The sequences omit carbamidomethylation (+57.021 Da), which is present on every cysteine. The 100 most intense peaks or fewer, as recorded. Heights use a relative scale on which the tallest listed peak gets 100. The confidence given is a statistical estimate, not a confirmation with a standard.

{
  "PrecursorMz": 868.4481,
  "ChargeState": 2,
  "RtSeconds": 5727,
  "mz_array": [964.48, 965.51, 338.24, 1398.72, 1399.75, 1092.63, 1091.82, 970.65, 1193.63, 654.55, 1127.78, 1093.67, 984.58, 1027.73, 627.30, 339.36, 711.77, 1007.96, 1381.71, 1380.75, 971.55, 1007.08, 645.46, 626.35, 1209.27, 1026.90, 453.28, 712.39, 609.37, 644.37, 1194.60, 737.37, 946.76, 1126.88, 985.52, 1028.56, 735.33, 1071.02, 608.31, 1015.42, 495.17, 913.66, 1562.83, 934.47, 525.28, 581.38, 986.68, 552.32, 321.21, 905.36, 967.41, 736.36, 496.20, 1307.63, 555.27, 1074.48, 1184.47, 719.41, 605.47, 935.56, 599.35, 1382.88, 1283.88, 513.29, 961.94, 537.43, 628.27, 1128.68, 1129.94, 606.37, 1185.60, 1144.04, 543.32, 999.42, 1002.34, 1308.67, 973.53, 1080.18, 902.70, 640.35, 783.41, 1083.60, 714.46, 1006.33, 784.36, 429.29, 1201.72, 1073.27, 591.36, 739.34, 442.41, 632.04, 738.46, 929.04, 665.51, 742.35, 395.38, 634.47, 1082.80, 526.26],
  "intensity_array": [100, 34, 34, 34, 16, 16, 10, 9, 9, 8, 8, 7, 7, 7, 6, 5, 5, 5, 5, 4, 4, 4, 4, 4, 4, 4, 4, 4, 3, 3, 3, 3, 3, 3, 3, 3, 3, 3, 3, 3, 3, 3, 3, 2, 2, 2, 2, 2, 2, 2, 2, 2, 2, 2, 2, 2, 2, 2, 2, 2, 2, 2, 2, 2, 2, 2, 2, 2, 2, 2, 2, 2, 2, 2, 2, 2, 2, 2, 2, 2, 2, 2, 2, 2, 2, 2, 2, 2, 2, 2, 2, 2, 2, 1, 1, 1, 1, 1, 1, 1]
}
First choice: LSLDNTKPDSIVDYR
Confidence: 99%
Modified residues: none
Formula: C75H122N20O27
Monoisotopic mass: 1734.8788 Da
Precursor error: +1.6 ppm
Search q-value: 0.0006
From protein: TIGR03545 family protein (B9G79_04545, A0A1Z3N5Z5)
Residues: 435-449
Taxon: Bdellovibrio bacteriovorus
Measured neutral mass: 1734.882 Da
Identified fragments: 321.21 y2-NH3 | 338.24 y2 | 453.28 y3 | 525.28 b5-H2O | 552.32 y4 | 626.35 b6-H2O | 627.30 b6-NH3 | 628.27 b6-NH3 M+1 | 644.37 b6 | 654.55 y11^2 | 735.33 y6-NH3 | 964.48 y8 | 965.51 y8 M+1 | 967.41 b9-NH3 | 984.58 b9 | 985.52 b9 M+1 | 1092.63 y9 | 1093.67 y9 M+1 | 1193.63 y10 | 1194.60 y10 M+1 | 1307.63 y11 | 1308.67 y11 M+1 | 1380.75 b13-H2O | 1381.71 b13-NH3 | 1382.88 b13-NH3 M+1 | 1398.72 b13 | 1399.75 b13 M+1

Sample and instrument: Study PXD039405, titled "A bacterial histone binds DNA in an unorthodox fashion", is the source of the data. Sample conditions: organism: Bdellovibrio bacteriovorus; material: cells; extract: sucrose gradient top fraction (soluble cytosolic proteins); method: LTQ Orbitrap Velos, CID, 120 min stepped gradient. The proteins were cleaved with trypsin. Fragmented by CID. MS2 resolution: low (0.5 m/z tolerance).